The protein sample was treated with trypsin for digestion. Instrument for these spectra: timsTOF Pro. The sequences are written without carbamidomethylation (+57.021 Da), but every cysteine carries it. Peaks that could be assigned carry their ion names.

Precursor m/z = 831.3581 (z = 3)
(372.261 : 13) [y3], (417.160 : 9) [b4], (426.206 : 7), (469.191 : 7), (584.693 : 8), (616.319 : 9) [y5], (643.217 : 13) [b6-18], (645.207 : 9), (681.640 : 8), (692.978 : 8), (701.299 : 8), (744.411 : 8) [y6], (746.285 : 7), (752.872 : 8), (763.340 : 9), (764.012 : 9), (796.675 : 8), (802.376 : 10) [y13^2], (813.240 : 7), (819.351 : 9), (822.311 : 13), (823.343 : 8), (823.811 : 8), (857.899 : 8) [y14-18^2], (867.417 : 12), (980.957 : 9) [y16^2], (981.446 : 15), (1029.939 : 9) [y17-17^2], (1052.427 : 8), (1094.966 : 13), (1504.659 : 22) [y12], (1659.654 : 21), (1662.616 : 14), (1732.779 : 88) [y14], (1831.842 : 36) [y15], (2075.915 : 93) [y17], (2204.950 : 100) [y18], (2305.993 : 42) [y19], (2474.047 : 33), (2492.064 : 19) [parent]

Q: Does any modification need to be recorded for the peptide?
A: None to report.

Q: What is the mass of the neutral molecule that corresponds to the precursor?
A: From (m/z − 1.00728) × 3 we get 2491.052 Da.

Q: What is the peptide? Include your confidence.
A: DATEDEVEVEEEEDEKEDKPK, 99%

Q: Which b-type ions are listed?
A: b4.